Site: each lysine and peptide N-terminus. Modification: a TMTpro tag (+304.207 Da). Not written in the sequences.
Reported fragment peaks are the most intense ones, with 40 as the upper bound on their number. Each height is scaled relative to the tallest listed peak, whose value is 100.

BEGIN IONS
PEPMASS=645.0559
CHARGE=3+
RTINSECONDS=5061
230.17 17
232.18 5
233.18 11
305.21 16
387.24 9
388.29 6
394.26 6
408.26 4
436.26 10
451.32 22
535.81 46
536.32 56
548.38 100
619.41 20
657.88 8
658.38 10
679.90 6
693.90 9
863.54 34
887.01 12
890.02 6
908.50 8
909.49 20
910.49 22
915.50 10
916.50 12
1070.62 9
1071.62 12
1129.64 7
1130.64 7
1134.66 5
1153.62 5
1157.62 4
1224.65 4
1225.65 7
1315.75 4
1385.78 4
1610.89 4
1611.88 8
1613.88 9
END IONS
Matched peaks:
451.32  y1 +K
548.38  y2 +P
619.41  y3 +A
863.54  y5 +PF
436.26  b1 +M
1070.62  b4 +KSD
535.81  b4^2
657.88  b6^2 +PF
1385.78  b7 +A
408.26  a1
305.21  cleaved tag
536.32  b4^2 M+1
658.38  b6^2 M+1
Putative peptide: MKSDPFAPK
Match probability: 99%
Runners-up: none close
Modified residues: only the fixed ones; Molecular formula: C70[13C]21H148N14[15N]6O22S; Precursor error: +6.9 ppm; Matched intensity: 59%; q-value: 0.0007; Organism: Mus musculus; Stretches of unproven order: K2-D4, P5-F6

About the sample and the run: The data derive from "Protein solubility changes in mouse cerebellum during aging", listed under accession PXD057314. Organism(s): Mus musculus. The study examines how protein solubility in mouse cerebellum changes with age, profiling soluble and insoluble (insolubilome) tissue fractions. Samples were pooled in one 18-plex TMT set, and each run is one basic pH reverse phase fraction of that pooled mix. Conditions of this sample: run type: fraction series; material: cerebellum; fraction: 30. Digestion protease: trypsin. Spectra from Orbitrap Exploris 480, fragmentation method HCD.